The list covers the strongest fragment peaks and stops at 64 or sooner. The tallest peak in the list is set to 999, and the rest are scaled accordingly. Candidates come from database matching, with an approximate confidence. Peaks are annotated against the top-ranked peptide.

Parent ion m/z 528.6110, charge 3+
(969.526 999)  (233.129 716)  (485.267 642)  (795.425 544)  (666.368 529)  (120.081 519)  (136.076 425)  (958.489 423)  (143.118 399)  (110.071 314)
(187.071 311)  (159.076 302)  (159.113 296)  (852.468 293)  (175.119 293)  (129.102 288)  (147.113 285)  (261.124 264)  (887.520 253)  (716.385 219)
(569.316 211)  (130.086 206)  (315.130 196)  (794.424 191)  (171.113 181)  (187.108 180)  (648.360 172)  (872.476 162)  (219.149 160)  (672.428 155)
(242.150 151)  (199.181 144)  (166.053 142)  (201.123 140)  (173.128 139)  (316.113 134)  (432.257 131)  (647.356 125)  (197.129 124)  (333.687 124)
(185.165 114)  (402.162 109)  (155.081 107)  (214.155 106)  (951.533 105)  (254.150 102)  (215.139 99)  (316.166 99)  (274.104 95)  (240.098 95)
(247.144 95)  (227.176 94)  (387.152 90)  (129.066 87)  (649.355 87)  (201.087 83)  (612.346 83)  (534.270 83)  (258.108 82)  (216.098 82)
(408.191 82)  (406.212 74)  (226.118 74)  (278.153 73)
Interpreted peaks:
m/z 175.12: y1 +R
m/z 569.32: y5
m/z 666.37: y6 +P
m/z 333.69: y6(2+)
m/z 852.47: y8 +SV
m/z 951.53: y9 +V
m/z 187.07: b2 +DA
m/z 316.11: b3 +E
m/z 387.15: b4 +A
m/z 233.13: y4-NH3(2+)
m/z 648.36: y6-H2O
m/z 159.08: a2
m/z 110.07: H immonium
m/z 120.08: F immonium
Suggested sequence: DAEAVFVSVPSHAVR
Reliability: firm, 98%
Calculated monoisotopic mass: 1582.8104 Da; Mass error: +0.5 ppm; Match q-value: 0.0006; Taxon: Dehalobacter restrictus; Cleavage: one end was not made by the enzyme; Residues the ladder does not order: D1-A2, V5-F6, S8-V9, S11-V14

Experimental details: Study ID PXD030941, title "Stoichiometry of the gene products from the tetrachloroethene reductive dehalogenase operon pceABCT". Species of origin: Dehalobacter restrictus. Cell-free extracts and soluble and membrane fractions from cultures grown on H2 with tetrachloroethene were analysed by discovery shotgun proteomics. These runs guided peptide selection for a targeted, heavy-peptide quantification. Digestion: trypsin. How were the spectra acquired? On Orbitrap Exploris 480, using HCD.